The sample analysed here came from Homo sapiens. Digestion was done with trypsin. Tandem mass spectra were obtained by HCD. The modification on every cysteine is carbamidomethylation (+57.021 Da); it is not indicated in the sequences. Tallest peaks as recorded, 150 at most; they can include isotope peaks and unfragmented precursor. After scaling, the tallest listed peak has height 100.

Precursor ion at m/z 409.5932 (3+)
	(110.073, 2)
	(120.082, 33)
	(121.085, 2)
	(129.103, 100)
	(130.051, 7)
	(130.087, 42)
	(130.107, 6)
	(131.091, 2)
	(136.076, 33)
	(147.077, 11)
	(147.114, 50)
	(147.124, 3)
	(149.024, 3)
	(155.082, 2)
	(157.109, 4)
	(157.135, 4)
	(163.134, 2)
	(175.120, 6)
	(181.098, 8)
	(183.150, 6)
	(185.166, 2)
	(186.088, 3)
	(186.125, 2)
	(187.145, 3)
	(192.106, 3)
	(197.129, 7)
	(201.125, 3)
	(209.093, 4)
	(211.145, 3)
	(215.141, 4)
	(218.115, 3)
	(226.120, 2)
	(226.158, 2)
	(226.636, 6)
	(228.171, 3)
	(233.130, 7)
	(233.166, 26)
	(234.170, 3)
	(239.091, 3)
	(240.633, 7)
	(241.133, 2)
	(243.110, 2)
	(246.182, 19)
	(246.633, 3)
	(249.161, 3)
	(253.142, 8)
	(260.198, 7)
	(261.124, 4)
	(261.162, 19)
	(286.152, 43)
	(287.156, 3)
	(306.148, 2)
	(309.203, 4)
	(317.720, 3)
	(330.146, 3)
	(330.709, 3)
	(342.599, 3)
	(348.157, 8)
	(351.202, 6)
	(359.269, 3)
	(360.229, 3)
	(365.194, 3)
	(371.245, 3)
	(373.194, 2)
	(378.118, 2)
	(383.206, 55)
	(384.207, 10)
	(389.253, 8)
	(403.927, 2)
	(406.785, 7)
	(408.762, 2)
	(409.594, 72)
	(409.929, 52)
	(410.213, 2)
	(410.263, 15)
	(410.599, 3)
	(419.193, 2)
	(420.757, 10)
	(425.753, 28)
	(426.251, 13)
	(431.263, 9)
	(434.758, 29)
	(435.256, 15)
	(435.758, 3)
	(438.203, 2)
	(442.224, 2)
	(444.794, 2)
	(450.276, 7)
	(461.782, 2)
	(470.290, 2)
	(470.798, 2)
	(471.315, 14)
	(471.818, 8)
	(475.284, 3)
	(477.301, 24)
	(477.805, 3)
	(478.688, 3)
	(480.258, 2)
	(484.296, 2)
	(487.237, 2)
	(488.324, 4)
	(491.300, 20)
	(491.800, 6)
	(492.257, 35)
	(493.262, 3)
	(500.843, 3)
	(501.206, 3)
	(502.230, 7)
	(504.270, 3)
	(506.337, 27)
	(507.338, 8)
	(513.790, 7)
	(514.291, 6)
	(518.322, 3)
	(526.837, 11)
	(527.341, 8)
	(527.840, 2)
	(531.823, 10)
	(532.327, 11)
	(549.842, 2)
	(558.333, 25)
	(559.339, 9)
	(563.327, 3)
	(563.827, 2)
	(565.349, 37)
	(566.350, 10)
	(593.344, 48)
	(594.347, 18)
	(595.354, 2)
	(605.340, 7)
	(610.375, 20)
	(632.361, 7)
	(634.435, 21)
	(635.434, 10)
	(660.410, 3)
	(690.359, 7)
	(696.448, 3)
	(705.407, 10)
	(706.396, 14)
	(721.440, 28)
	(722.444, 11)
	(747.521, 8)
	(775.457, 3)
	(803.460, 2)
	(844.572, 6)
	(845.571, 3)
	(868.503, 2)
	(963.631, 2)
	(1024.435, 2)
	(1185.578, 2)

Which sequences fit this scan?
{"REPPLKFIVK": "very high"}

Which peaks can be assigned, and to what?
120.08 Imm-F, 121.09 Imm-F iso1, 129.10 y1-H2O, 130.09 y1-NH3, 130.11 y1-H2O iso1, 131.09 y1-NH3 iso1, 147.11 y1, 183.15 internal PL-CO, 192.11 b3^2+, 211.15 internal PL, 228.17 y2-H2O, 233.17 internal FI-CO, 234.17 internal FI-CO iso1, 240.63 b4^2+, 241.13 b4^2+ iso1, 246.18 y2, 261.16 internal FI, 286.15 b2, 287.16 b2 iso1, 309.20 y5-NH3^2+, 317.72 y5^2+, 359.27 y3, 360.23 internal FIV, 365.19 b3-H2O, 383.21 b3, 384.21 b3 iso1, 409.59 p^3+, 409.93 p^3+ iso1, 410.26 p^3+ iso2, 410.60 p^3+ iso3, 425.75 b7-H2O^2+, 426.25 b7-H2O^2+ iso1, 434.76 b7^2+, 435.26 b7^2+ iso1, 435.76 b7^2+ iso2, 471.32 y8^2+, 471.82 y8^2+ iso1, 480.26 b4, 488.32 y4-H2O, 491.30 b8^2+, 491.80 b8^2+ iso1, 506.34 y4, 507.34 y4 iso1, 526.84 y9-H2O^2+, 527.34 y9-H2O^2+ iso1, 527.84 y9-H2O^2+ iso2, 532.33 b9-NH3^2+, 565.35 a5, 566.35 a5 iso1, 593.34 b5, 594.35 b5 iso1, 595.35 b5 iso2, 634.44 y5, 635.43 y5 iso1, 696.45 internal PPLKFI, 721.44 b6, 722.44 b6 iso1, 747.52 y6, 844.57 y7, 845.57 y7 iso1, 868.50 b7

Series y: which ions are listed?
y1, y2, y3, y4, y5, y6, y7 and y8.

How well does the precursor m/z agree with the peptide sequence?
The error is +2.5 ppm, given a calculated m/z of 409.5922.

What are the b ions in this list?
b2, b3, b4, b5, b6, b7 and b8.